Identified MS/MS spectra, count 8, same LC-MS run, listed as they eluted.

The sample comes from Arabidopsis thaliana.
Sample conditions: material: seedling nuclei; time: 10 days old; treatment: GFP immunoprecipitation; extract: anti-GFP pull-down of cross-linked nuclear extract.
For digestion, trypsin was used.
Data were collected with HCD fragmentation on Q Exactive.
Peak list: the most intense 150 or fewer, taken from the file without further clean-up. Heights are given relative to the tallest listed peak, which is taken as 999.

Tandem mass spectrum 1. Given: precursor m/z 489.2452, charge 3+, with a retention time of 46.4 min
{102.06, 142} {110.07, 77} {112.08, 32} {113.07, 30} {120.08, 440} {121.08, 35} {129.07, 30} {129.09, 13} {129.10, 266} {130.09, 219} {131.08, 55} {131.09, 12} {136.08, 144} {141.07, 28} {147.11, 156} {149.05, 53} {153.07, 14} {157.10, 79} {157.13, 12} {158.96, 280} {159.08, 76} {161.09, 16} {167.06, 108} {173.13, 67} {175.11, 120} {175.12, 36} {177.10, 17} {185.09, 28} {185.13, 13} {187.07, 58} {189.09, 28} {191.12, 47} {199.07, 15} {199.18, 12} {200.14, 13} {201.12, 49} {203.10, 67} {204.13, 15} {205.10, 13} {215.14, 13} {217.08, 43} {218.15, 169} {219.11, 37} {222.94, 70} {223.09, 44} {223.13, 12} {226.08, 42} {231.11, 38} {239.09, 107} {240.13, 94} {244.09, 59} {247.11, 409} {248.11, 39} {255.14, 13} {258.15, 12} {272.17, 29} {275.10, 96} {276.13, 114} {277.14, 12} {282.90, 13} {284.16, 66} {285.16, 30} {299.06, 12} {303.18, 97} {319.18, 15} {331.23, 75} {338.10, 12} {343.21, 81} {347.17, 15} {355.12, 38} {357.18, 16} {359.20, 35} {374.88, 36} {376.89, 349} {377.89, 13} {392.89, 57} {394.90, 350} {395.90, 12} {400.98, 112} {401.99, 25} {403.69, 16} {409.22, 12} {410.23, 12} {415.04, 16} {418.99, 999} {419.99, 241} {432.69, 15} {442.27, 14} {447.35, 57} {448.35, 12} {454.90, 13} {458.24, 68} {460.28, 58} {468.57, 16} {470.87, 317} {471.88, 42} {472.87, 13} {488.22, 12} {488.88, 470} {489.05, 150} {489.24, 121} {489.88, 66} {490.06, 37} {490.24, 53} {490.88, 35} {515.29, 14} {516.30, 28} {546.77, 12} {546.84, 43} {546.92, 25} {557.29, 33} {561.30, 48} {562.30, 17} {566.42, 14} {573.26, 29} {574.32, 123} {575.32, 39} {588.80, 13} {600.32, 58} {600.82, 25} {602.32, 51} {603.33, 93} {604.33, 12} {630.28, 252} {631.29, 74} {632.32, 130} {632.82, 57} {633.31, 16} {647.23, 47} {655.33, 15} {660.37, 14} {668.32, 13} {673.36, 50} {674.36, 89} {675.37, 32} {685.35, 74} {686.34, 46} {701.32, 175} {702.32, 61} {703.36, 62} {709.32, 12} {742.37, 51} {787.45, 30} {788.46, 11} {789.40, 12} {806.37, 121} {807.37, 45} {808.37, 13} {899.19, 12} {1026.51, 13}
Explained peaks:
* 147.11 = y1
* 204.13 = y2
* 709.32 = y7
* 806.37 = y8
* 403.69 = y8++
* 588.80 = y11++
* 632.32 = y12++
* 203.10 = b2
* 129.10 = y1-H2O
* 130.09 = y1-NH3
* 258.15 = y3-NH3
* 742.37 = y8-CH4SO
* 600.32 = y12-CH4SO++
* 185.09 = b2-H2O
* 1026.51 = b10-H2O
* 175.11 = a2
* 102.06 = Imm-E
* 131.09 = y1-NH3 isotope
* 600.82 = y12-CH4SO++ isotope
* 632.82 = y12++ isotope
* 807.37 = y8 isotope
* 808.37 = y8 2nd isotope
Proposed sequence: TTSLEKPSEAM[+15.9949]AGK
Probability correct: 90%

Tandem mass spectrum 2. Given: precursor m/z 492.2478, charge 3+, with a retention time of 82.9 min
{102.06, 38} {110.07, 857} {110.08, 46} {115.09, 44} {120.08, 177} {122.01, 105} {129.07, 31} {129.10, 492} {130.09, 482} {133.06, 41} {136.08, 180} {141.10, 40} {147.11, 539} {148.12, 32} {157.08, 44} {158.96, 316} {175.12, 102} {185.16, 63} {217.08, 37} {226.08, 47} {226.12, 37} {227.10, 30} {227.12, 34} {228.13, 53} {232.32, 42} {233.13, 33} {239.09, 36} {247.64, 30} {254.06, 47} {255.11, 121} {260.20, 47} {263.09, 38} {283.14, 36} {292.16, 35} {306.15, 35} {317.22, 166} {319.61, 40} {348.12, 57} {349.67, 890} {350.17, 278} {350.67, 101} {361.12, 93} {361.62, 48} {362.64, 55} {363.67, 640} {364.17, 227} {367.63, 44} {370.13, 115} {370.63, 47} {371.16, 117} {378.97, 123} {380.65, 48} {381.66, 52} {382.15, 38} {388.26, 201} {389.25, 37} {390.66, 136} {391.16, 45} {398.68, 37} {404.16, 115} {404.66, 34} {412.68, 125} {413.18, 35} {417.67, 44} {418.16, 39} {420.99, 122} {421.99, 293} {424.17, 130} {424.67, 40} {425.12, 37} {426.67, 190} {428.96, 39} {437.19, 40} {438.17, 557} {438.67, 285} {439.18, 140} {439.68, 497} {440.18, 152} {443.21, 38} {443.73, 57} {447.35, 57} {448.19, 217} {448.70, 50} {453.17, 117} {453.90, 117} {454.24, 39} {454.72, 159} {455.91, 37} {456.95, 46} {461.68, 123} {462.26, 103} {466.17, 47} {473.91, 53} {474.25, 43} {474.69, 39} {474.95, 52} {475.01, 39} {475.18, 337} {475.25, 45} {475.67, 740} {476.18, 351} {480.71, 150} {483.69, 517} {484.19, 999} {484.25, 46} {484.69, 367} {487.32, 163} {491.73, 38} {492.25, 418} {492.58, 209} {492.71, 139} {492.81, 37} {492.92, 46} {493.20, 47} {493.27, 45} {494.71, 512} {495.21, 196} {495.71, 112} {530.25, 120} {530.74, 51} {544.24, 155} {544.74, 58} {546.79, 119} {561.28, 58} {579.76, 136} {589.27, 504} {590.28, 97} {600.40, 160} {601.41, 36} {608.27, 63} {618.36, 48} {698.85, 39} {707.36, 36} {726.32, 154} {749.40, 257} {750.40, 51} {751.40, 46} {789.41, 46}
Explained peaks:
* 147.11 = y1
* 260.20 = y2
* 317.22 = y3
* 388.26 = y4
* 487.32 = y5
* 600.40 = y6
* 749.40 = y7
* 443.73 = y8++
* 453.90 = y12+++
* 589.27 = b5
* 726.32 = b6
* 363.67 = b6++
* 438.17 = b7++
* 494.71 = b8++
* 544.24 = b9++
* 579.76 = b10++
* 608.27 = b11++
* 129.10 = y1-H2O
* 130.09 = y1-NH3
* 255.11 = b2-NH3
* 561.28 = a5
* 492.25 = precursor+++
* 228.13 = internal VAG
* 110.07 = Imm-H
* 136.08 = Imm-Y
* 148.12 = y1 isotope
* 364.17 = b6++ isotope
* 438.67 = b7++ isotope
* 454.24 = y12+++ isotope
* 492.58 = precursor+++ isotope
* 492.92 = precursor+++ 2nd isotope
* 495.21 = b8++ isotope
* 495.71 = b8++ 2nd isotope
* 544.74 = b9++ isotope
* 590.28 = b5 isotope
* 601.41 = y6 isotope
* 750.40 = y7 isotope
* 751.40 = y7 2nd isotope
Proposed sequence: DRPYGHC[+45.9877]LVAGLK
Probability correct: 90%

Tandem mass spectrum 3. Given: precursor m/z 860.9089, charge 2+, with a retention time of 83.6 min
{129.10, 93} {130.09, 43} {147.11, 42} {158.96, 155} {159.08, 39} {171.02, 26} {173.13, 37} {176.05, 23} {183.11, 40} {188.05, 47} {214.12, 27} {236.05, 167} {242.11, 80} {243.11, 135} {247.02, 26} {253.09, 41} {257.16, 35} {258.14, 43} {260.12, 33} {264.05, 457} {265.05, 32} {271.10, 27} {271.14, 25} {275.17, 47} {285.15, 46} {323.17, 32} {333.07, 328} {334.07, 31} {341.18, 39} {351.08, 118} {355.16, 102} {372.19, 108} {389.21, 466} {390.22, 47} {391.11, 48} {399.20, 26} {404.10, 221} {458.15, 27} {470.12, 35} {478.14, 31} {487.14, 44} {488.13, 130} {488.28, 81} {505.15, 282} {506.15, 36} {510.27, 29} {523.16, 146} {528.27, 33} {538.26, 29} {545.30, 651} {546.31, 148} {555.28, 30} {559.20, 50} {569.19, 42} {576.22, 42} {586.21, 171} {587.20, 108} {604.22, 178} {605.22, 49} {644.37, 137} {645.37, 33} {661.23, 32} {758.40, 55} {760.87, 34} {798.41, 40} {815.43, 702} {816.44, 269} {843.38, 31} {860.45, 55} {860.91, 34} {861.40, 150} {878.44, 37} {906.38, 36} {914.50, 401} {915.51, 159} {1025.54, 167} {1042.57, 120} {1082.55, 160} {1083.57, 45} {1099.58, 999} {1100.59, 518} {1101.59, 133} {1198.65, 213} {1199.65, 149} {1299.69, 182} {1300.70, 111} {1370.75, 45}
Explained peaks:
* 147.11 = y1
* 275.17 = y2
* 389.21 = y3
* 488.28 = y4
* 545.30 = y5
* 644.37 = y6
* 815.43 = y8
* 914.50 = y9
* 1042.57 = y10
* 1099.58 = y11
* 1198.65 = y12
* 1299.69 = y13
* 264.05 = b2
* 351.08 = b3
* 523.16 = b5
* 906.38 = b9
* 129.10 = y1-H2O
* 130.09 = y1-NH3
* 257.16 = y2-H2O
* 258.14 = y2-NH3
* 372.19 = y3-NH3
* 528.27 = y5-NH3
* 798.41 = y8-NH3
* 1025.54 = y10-NH3
* 1082.55 = y11-NH3
* 247.02 = b2-NH3
* 333.07 = b3-H2O
* 404.10 = b4-H2O
* 505.15 = b5-H2O
* 604.22 = b6-H2O
* 661.23 = b7-H2O
* 236.05 = a2
* 860.91 = precursor++
* 159.08 = internal SA
* 214.12 = internal NV
* 242.11 = internal SAT-H2O
* 243.11 = internal NQ
* 260.12 = internal SAT
* 271.14 = internal VGN
* 285.15 = internal VGQ
* 399.20 = internal QVGN
* 265.05 = b2 isotope
* 334.07 = b3-H2O isotope
* 390.22 = y3 isotope
* 506.15 = b5-H2O isotope
* 546.31 = y5 isotope
* 605.22 = b6-H2O isotope
* 816.44 = y8 isotope
* 915.51 = y9 isotope
* 1100.59 = y11 isotope
* 1101.59 = y11 2nd isotope
* 1199.65 = y12 isotope
* 1300.70 = y13 isotope
Proposed sequence: NC[+45.9877]SATVGQVGNVGVNQK
Probability correct: 90%

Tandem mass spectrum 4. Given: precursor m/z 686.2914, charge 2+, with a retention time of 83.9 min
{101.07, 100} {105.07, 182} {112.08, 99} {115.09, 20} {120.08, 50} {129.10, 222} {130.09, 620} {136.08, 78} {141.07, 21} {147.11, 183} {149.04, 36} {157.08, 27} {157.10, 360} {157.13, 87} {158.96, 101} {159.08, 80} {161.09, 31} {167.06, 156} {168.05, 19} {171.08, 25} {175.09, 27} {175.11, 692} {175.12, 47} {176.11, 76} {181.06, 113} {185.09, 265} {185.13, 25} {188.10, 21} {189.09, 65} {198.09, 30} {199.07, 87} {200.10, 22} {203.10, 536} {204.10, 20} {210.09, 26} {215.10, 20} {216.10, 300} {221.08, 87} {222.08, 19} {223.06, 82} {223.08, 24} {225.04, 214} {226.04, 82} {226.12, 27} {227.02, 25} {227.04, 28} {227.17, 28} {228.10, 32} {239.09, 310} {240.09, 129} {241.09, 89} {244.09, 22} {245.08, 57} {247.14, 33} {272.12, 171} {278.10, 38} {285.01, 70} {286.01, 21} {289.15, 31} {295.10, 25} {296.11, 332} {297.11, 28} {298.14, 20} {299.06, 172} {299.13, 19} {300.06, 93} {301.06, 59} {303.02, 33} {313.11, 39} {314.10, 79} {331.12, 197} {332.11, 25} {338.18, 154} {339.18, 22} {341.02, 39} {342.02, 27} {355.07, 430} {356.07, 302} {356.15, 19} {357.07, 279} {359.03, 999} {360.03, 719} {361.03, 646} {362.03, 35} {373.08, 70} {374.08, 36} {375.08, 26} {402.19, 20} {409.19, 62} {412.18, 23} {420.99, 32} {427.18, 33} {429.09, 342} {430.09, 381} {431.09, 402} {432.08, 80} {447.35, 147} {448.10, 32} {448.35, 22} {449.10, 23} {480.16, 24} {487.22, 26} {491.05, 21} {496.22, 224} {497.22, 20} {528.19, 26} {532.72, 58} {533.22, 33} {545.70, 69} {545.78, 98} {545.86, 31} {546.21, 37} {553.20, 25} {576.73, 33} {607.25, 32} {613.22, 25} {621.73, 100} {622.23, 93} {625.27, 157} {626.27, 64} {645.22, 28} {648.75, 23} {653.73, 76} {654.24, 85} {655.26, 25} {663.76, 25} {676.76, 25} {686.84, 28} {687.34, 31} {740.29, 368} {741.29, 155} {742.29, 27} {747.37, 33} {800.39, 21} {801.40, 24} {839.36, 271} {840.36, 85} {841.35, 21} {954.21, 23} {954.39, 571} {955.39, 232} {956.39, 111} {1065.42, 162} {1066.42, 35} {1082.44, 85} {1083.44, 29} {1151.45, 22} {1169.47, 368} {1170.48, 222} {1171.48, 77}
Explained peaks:
* 147.11 = y1
* 296.11 = y2
* 409.19 = y3
* 496.22 = y4
* 625.27 = y5
* 740.29 = y6
* 839.36 = y7
* 954.39 = y8
* 1082.44 = y9
* 1169.47 = y10
* 203.10 = b2
* 129.10 = y1-H2O
* 130.09 = y1-NH3
* 278.10 = y2-H2O
* 607.25 = y5-H2O
* 1065.42 = y9-NH3
* 532.72 = y9-H2O++
* 576.73 = y10-NH3++
* 185.09 = b2-H2O
* 272.12 = b3-H2O
* 175.11 = a2
* 313.11 = internal SQD-H2O
* 314.10 = internal DES-H2O
* 331.12 = internal SQD
* 332.11 = internal DES
* 101.07 = Imm-Q
* 176.11 = a2 isotope
* 204.10 = b2 isotope
* 297.11 = y2 isotope
* 533.22 = y9-H2O++ isotope
* 626.27 = y5 isotope
* 741.29 = y6 isotope
* 742.29 = y6 2nd isotope
* 840.36 = y7 isotope
* 955.39 = y8 isotope
* 956.39 = y8 2nd isotope
* 1066.42 = y9-NH3 isotope
* 1083.44 = y9 isotope
* 1170.48 = y10 isotope
* 1171.48 = y10 2nd isotope
Proposed sequence: TTSQDVDESIC[+45.9877]K
Probability correct: 90%

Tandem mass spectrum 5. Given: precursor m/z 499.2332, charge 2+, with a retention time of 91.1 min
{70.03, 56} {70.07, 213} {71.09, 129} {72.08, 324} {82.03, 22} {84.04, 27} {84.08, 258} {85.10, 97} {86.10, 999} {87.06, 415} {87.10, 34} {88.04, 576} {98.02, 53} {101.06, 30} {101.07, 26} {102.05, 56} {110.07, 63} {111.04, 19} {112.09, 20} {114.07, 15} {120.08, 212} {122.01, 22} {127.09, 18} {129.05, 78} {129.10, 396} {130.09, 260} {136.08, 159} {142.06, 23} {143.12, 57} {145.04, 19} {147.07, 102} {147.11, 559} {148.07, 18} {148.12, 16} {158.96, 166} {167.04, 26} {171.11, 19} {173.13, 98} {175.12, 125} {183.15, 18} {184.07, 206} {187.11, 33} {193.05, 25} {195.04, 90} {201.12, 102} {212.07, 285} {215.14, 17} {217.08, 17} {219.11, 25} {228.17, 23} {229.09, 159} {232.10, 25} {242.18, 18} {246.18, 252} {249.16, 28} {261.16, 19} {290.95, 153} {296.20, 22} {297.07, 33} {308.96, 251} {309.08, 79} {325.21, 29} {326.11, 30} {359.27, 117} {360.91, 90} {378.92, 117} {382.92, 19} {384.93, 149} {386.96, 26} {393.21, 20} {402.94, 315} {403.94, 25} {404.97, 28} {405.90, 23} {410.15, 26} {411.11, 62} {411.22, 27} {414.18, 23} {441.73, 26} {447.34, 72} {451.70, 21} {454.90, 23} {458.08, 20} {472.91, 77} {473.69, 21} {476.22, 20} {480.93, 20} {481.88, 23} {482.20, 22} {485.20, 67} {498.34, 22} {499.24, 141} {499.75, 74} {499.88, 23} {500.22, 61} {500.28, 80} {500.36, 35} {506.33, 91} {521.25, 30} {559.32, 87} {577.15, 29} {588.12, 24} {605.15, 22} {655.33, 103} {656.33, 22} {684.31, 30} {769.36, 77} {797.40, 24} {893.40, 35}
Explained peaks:
* 147.11 = y1
* 246.18 = y2
* 359.27 = y3
* 506.33 = y4
* 655.33 = y5
* 769.36 = y6
* 229.09 = b2
* 129.10 = y1-H2O
* 130.09 = y1-NH3
* 228.17 = y2-H2O
* 212.07 = b2-NH3
* 326.11 = b3-NH3
* 87.06 = a1
* 261.16 = internal FL
* 297.07 = internal C[+45.9877]F
* 410.15 = internal C[+45.9877]FL
* 411.11 = internal NC[+45.9877]F
* 72.08 = Imm-V
* 84.08 = Imm-K-NH3
* 86.10 = Imm-L/I
* 120.08 = Imm-F
* 87.10 = Imm-L/I isotope
* 148.12 = y1 isotope
* 656.33 = y5 isotope
Proposed sequence: NNNC[+45.9877]FLVK
Probability correct: 90%

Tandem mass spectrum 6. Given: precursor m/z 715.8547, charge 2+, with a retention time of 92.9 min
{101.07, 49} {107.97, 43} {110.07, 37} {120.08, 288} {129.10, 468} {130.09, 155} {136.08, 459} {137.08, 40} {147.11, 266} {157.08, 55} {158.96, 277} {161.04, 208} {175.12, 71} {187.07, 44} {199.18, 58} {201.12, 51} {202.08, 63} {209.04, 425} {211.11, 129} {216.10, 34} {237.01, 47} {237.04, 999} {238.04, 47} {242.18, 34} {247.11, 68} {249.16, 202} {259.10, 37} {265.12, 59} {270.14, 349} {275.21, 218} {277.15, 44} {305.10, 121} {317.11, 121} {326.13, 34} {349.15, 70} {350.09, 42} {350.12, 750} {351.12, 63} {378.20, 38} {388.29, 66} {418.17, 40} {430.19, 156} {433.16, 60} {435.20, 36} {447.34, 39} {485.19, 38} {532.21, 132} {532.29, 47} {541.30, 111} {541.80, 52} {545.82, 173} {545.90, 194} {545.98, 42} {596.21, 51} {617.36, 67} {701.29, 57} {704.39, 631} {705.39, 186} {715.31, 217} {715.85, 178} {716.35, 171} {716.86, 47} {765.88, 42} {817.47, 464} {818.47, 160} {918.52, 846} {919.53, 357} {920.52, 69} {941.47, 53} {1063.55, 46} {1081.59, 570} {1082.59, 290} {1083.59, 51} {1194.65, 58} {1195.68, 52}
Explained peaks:
* 147.11 = y1
* 275.21 = y2
* 388.29 = y3
* 617.36 = y5
* 704.39 = y6
* 817.47 = y7
* 918.52 = y8
* 1081.59 = y9
* 541.30 = y9++
* 237.04 = b2
* 350.12 = b3
* 129.10 = y1-H2O
* 130.09 = y1-NH3
* 532.29 = y9-H2O++
* 596.21 = b5-H2O
* 209.04 = a2
* 715.85 = precursor++
* 201.12 = internal IS
* 202.08 = internal SN
* 242.18 = internal IK
* 247.11 = internal YT-H2O
* 249.16 = internal LY-CO
* 265.12 = internal YT
* 277.15 = internal LY
* 317.11 = internal SND
* 378.20 = internal LYT
* 430.19 = internal ISND
* 136.08 = Imm-Y
* 137.08 = Imm-Y isotope
* 238.04 = b2 isotope
* 351.12 = b3 isotope
* 541.80 = y9++ isotope
* 705.39 = y6 isotope
* 716.35 = precursor++ isotope
* 818.47 = y7 isotope
* 919.53 = y8 isotope
* 920.52 = y8 2nd isotope
* 1082.59 = y9 isotope
* 1083.59 = y9 2nd isotope
Proposed sequence: SC[+45.9877]LYTISNDIKK
Probability correct: 90%

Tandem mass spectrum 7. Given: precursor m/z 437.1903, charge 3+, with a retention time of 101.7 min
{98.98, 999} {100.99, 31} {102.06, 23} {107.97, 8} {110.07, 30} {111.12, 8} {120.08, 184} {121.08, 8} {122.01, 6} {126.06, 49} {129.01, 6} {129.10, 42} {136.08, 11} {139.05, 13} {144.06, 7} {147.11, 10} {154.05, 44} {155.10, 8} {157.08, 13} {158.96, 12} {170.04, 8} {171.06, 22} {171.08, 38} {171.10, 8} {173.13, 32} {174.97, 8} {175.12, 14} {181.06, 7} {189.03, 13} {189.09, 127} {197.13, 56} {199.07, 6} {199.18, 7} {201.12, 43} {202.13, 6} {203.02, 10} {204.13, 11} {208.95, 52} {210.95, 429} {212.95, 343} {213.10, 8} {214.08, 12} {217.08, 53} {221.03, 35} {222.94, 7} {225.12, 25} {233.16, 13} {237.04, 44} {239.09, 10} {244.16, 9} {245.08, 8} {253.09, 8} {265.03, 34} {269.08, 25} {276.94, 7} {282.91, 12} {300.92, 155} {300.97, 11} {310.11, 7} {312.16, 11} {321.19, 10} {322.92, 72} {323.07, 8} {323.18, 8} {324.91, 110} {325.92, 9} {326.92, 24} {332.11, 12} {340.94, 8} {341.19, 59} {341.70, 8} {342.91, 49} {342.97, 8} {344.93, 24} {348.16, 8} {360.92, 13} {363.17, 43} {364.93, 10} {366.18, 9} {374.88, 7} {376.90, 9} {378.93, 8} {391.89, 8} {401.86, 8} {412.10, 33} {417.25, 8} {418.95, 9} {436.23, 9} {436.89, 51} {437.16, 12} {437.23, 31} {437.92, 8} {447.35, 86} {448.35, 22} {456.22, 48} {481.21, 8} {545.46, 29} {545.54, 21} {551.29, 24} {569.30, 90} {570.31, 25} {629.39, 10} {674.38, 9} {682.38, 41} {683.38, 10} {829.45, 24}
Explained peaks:
* 147.11 = y1
* 204.13 = y2
* 341.19 = y3
* 171.10 = y3++
* 456.22 = y4
* 569.30 = y5
* 682.38 = y6
* 829.45 = y7
* 217.08 = b2
* 332.11 = b3
* 129.10 = y1-H2O
* 323.18 = y3-H2O
* 551.29 = y5-H2O
* 481.21 = y8-NH3++
* 199.07 = b2-H2O
* 189.09 = a2
* 102.06 = Imm-E
* 110.07 = Imm-H
* 120.08 = Imm-F
* 121.08 = Imm-F isotope
* 570.31 = y5 isotope
* 683.38 = y6 isotope
Proposed sequence: SEDC[+45.9877]FILDHGK
Probability correct: 90%

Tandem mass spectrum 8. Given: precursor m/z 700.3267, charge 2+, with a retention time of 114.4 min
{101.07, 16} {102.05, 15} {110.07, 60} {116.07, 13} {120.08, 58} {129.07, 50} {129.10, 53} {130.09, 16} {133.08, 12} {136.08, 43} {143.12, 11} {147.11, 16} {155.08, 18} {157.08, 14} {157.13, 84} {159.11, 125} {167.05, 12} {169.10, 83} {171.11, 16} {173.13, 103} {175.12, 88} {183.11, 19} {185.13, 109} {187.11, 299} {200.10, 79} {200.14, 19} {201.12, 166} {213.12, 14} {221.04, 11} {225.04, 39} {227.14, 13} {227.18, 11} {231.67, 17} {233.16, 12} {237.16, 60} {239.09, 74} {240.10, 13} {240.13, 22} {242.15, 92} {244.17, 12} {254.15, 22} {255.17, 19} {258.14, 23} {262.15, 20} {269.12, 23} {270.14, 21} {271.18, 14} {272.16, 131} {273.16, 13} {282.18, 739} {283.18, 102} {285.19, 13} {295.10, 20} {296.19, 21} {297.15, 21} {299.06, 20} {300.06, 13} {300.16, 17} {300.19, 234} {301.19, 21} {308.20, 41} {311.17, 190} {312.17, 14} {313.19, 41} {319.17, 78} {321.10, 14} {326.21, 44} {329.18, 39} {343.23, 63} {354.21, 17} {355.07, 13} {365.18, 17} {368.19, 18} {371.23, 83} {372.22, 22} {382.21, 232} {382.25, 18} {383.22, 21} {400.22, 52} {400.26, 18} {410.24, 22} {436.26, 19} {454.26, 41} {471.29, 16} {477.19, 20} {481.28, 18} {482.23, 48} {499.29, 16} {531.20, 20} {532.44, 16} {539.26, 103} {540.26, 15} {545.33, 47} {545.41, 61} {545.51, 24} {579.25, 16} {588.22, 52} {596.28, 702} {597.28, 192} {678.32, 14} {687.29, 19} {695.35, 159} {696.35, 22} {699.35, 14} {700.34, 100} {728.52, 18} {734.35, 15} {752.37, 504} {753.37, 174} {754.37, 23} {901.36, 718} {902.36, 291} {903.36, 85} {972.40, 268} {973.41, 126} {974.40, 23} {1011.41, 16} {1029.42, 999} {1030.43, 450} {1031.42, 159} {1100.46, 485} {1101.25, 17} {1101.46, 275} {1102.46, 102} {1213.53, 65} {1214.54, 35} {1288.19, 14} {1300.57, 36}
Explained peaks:
* 175.12 = y1
* 262.15 = y2
* 319.17 = y3
* 482.23 = y4
* 539.26 = y5
* 596.28 = y6
* 695.35 = y7
* 752.37 = y8
* 901.36 = y9
* 972.40 = y10
* 1029.42 = y11
* 1100.46 = y12
* 1213.53 = y13
* 1300.57 = y14
* 187.11 = b2
* 300.19 = b3
* 371.23 = b4
* 499.29 = b6
* 579.25 = y6-NH3
* 678.32 = y7-NH3
* 1011.41 = y11-H2O
* 169.10 = b2-H2O
* 282.18 = b3-H2O
* 410.24 = b5-H2O
* 481.28 = b6-H2O
* 687.29 = b8-H2O
* 159.11 = a2
* 343.23 = a4
* 471.29 = a6
* 101.07 = internal AG-CO
* 129.07 = internal AG
* 157.13 = internal LA-CO
* 173.13 = internal SL-CO
* 183.11 = internal SL-H2O
* 185.13 = internal LA
* 200.10 = internal AGA
* 201.12 = internal SL
* 221.04 = internal AC[+45.9877]
* 242.15 = internal LAG
* 254.15 = internal SLA-H2O
* 272.16 = internal SLA
* 313.19 = internal LAGA
* 329.18 = internal SLAG
* 136.08 = Imm-Y
* 273.16 = internal SLA isotope
* 283.18 = b3-H2O isotope
* 301.19 = b3 isotope
* 540.26 = y5 isotope
* 597.28 = y6 isotope
* 696.35 = y7 isotope
* 753.37 = y8 isotope
* 754.37 = y8 2nd isotope
* 902.36 = y9 isotope
* 903.36 = y9 2nd isotope
* 973.41 = y10 isotope
* 974.40 = y10 2nd isotope
* 1030.43 = y11 isotope
* 1031.42 = y11 2nd isotope
* 1101.46 = y12 isotope
* 1102.46 = y12 2nd isotope
* 1214.54 = y13 isotope
Proposed sequence: VSLAGAC[+45.9877]GVGGYGSR
Probability correct: 90%